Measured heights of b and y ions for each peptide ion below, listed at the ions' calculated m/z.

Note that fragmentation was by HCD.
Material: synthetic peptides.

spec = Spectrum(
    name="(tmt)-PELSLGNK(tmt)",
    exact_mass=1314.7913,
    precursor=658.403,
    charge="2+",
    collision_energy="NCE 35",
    ions=[(456.2656, 100, "b2"), (547.3401, 78, "y3"), (747.4562, 72, "y5"), (569.3496, 57, "b3"), (656.3817, 52, "b4"), (376.2757, 47, "y1"), (860.5403, 46, "y6"), (660.4242, 45, "y4"), (769.4657, 30, "b5"), (940.5301, 22, "b7"), (490.3187, 21, "y2"), (826.4872, 20, "b6"), (989.5829, 14, "y7"), (327.2230, 2, "b1")]
)

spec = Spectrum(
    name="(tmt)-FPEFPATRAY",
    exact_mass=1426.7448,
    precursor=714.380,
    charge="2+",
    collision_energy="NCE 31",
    ions=[(1051.5208, 100, "y9"), (377.2386, 56, "b1"), (825.4254, 25, "y7"), (750.4024, 24, "b4"), (588.3242, 17, "b8++"), (603.3340, 17, "b3"), (678.3569, 13, "y6"), (918.4922, 7, "b6"), (409.2194, 6, "y3"), (623.8427, 6, "b9++"), (954.4680, 4, "y8"), (1019.5400, 3, "b7"), (182.0812, 2, "y1"), (510.2671, 2, "y4"), (526.2640, 2, "y9++"), (253.1183, 1, "y2"), (474.2914, 1, "b2")]
)

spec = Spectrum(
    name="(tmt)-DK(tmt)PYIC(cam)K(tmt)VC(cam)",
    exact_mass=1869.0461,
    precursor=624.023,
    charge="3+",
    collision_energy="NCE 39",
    ions=[(345.1971, 100, "b1"), (179.0485, 50, "y1"), (481.7892, 32, "b4++"), (795.4055, 22, "y4"), (351.7312, 17, "b2++"), (538.3312, 16, "b5++"), (763.4354, 16, "y8++"), (618.3466, 14, "b6++"), (635.3748, 11, "y3"), (702.4550, 11, "b2"), (1168.6056, 11, "y7"), (400.2575, 9, "b3++"), (908.4895, 9, "y5"), (962.5712, 6, "b4"), (1071.5529, 4, "y6"), (1075.6552, 3, "b5"), (278.1169, 2, "y2")]
)

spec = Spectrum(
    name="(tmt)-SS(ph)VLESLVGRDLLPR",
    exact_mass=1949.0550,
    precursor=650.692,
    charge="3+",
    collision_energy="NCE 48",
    ions=[(498.3398, 100, "y4"), (175.1190, 88, "y1"), (272.1717, 67, "y2"), (317.2022, 28, "b1"), (563.3406, 26, "y10++"), (613.3668, 24, "y5"), (385.2558, 17, "y3"), (696.3531, 13, "b4"), (684.4039, 8, "y12++"), (484.2006, 7, "b2"), (733.9381, 7, "y13++"), (463.2825, 6, "y8++"), (583.2690, 6, "b3"), (627.8619, 6, "y11++"), (769.4679, 6, "y6"), (413.7483, 5, "y7++"), (519.8246, 5, "y9++"), (825.3957, 4, "b5")]
)

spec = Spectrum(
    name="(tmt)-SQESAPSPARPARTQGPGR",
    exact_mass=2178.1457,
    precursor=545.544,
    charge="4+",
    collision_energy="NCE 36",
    ions=[(732.3726, 100, "b5"), (574.3034, 80, "b3"), (661.3354, 80, "b4"), (724.3975, 60, "y14++"), (445.2608, 40, "b2"), (470.2596, 40, "y9++"), (483.2674, 40, "y14+++"), (535.9571, 40, "y16+++"), (615.3209, 40, "y6"), (669.0186, 40, "b18+++"), (669.3542, 40, "b11++"), (175.1190, 20, "y1"), (421.9058, 20, "y12+++"), (621.6575, 20, "y18+++")]
)

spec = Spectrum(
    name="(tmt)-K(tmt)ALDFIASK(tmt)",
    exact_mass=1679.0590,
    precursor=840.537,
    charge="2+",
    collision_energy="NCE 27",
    ions=[(794.4974, 100, "y5"), (886.5762, 99, "b4"), (534.3448, 32, "y3"), (463.3078, 30, "y2"), (587.4281, 29, "b1"), (376.2757, 22, "y1"), (1093.6455, 19, "y8"), (1146.7288, 18, "b6"), (909.5243, 15, "y6"), (658.4652, 12, "b2"), (771.5493, 12, "b3"), (1022.6083, 11, "y7"), (1217.7659, 11, "b7"), (647.4290, 10, "y4"), (1033.6447, 8, "b5"), (1304.7979, 7, "b8"), (443.7917, 4, "b4++")]
)

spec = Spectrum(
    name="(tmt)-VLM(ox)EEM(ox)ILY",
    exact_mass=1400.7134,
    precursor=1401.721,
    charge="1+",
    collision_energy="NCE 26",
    ions=[(1220.6469, 100, "b8"), (1107.5627, 75, "b7"), (994.4787, 39, "b6"), (847.4433, 33, "b5"), (442.3227, 18, "b2"), (718.4007, 18, "b4"), (589.3581, 12, "b3"), (329.2386, 11, "b1"), (1073.4894, 4, "y8")]
)

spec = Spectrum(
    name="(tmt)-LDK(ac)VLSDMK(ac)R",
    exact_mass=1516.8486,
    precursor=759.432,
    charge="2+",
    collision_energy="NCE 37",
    ions=[(476.2650, 100, "y3"), (458.2812, 80, "b2"), (175.1190, 70, "y1"), (628.3867, 45, "b3"), (727.4551, 45, "b4"), (343.2543, 38, "b1"), (1042.5981, 29, "b7"), (840.5392, 19, "b5"), (1060.5819, 16, "y8"), (791.4080, 15, "y6"), (678.3239, 14, "y5"), (345.2245, 9, "y2"), (890.4764, 7, "y7"), (927.5712, 7, "b6"), (1173.6387, 6, "b8"), (1343.7443, 6, "b9"), (591.2919, 5, "y4")]
)

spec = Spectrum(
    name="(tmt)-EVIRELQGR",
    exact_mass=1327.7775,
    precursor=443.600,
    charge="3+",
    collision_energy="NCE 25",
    ions=[(458.2812, 100, "b2"), (577.8402, 93, "b8++"), (485.7932, 89, "y8++"), (602.3256, 82, "y5"), (364.2368, 77, "b4++"), (549.3295, 75, "b7++"), (473.2831, 52, "y4"), (360.1990, 42, "y3"), (175.1190, 38, "y1"), (571.3653, 34, "b3"), (359.2128, 33, "b1"), (428.7581, 33, "b5++"), (485.3002, 32, "b6++"), (232.1404, 23, "y2"), (379.7170, 7, "y6++"), (237.1452, 6, "y4++")]
)

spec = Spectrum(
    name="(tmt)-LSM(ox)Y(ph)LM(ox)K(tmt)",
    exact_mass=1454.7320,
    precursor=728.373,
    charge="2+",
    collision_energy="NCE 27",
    ions=[(343.2543, 100, "b1"), (376.2757, 34, "y1"), (1113.4923, 30, "y6"), (430.2863, 25, "b2"), (1080.4708, 12, "b6"), (523.3112, 9, "y2"), (1026.4602, 9, "y5"), (577.3217, 8, "b3"), (636.3952, 7, "y3"), (820.3514, 7, "b4"), (879.4249, 7, "y4"), (933.4354, 6, "b5")]
)

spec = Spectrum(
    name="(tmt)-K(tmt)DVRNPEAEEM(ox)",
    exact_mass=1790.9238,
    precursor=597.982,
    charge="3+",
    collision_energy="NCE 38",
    ions=[(166.0532, 100, "y1"), (351.7312, 87, "b2++"), (749.4249, 62, "b9++"), (649.3851, 58, "b7++"), (702.4550, 55, "b2"), (684.9036, 29, "b8++"), (536.3374, 21, "b5++"), (813.9462, 20, "b10++"), (479.3159, 16, "b4++"), (295.0958, 9, "y2"), (294.2177, 7, "b1++"), (401.2654, 5, "b3++"), (584.8638, 5, "b6++"), (587.4281, 4, "b1"), (1090.4834, 2, "y9")]
)

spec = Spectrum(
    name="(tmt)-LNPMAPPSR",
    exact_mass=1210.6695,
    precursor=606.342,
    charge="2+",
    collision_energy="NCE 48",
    ions=[(457.2972, 100, "b2"), (175.1190, 46, "y1"), (343.2543, 46, "b1"), (456.2565, 41, "y4"), (685.3904, 21, "b4"), (554.3500, 17, "b3"), (755.3868, 13, "y7"), (359.2037, 11, "y3"), (527.2936, 11, "y5"), (756.4276, 10, "b5"), (869.4298, 5, "y8"), (262.1510, 3, "y2")]
)